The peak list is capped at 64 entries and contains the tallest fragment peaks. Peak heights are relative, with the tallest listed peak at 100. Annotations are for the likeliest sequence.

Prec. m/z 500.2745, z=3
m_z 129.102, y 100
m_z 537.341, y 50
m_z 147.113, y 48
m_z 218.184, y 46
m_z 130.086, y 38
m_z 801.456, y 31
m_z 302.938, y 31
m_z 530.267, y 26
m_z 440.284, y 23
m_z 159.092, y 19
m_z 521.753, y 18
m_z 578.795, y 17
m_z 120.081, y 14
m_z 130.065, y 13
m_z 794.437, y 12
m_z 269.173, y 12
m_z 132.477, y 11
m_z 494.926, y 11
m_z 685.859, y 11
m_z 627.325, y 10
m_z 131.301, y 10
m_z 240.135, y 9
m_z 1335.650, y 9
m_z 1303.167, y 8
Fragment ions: 147.113 y(1)+; 440.284 y(4)+; 537.341 y(5)+; 269.173 y(5)++; 794.437 y(7)+; 685.859 y(11)++; 530.267 b(8)++; 578.795 b(9)++; 627.325 b(10)++; 129.102 y(1)-H2O+; 130.086 y(1)-NH3+; 521.753 b(8)-NH3++; 120.081 immonium F; 159.092 immonium W
Candidate sequences: {"KFDKWQEPPPVK": "high, 99%"}
Modifications: none | Elemental formula: C72H107N17O18 | Calculated mass: 1497.7980 Da | Precursor error: +2.4 ppm | Share of listed intensity explained: 69% | Bonds covered: 7 of 11 | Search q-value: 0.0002 | Protein: U4/U6 small nuclear ribonucleoprotein Prp31 (PRPF31, Q8WWY3) | Protein positions: 327-338 | Organism: Homo sapiens | Observed mass: 1497.802 Da

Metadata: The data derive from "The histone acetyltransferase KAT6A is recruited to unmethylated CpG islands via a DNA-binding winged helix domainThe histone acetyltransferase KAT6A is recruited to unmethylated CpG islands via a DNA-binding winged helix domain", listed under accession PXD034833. Organism: Homo sapiens. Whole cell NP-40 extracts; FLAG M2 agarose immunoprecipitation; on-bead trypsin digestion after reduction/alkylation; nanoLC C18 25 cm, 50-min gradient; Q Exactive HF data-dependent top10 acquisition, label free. Experimental condition: strain: HEK293; material: cells; extract: FLAG immunoprecipitation. The digest was prepared with trypsin. Instrument: Q Exactive HF, HCD.